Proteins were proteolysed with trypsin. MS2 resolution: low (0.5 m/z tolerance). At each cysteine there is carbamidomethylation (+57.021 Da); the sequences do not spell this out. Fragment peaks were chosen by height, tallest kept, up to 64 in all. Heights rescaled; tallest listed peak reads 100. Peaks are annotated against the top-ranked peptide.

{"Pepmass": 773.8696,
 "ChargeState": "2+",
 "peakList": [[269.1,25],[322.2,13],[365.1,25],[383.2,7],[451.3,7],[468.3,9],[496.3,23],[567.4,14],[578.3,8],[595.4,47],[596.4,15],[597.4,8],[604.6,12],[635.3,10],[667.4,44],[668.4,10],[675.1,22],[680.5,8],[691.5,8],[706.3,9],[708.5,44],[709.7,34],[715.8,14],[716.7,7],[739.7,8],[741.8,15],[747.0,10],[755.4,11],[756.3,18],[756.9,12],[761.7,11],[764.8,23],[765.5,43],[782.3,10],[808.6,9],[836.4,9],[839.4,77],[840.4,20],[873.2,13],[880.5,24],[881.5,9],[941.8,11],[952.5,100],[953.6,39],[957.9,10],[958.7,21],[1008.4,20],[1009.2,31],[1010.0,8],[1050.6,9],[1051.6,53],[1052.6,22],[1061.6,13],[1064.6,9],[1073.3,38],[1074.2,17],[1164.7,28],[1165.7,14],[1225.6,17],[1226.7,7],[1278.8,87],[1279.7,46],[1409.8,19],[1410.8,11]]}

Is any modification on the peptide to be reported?
No, nothing to report.

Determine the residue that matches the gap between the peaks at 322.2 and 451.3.
Between the peaks lies a gap of 129.1, matching glutamate (E), for which the residue mass is 129.0.

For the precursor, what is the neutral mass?
Computed: 1545.725 Da. Method: (m/z − 1.00728) × 2.

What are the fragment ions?
y2 +FR (322.2), y3 +E (451.3), y5 +SE (667.4), y6 +D (782.3), y7 +G (839.4), y8 +L (952.5), y9 +V (1051.6), y10 +L (1164.7), y11 +N (1278.8), y12 +M (1409.8), b2 +HM (269.1), b3 +N (383.2), b4 +L (496.3), b5 +V (595.4), b6 +L (708.5), b8 +GD (880.5), b11 +SEE (1225.6), b3-H2O (365.1), b5-NH3 (578.3), b6-NH3 (691.5), a4 (468.3), a5 (567.4), a6 (680.5), prec-H2O^2 (764.8), b5+i (596.4), y5+i (668.4), y7+i (840.4), b8+i (881.5), y8+i (953.6), y9+i (1052.6), y10+i (1165.7), b11+i (1226.7), y11+i (1279.7), y12+i (1410.8)

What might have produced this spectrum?
1. HMNLVLGDSEEFR: near certain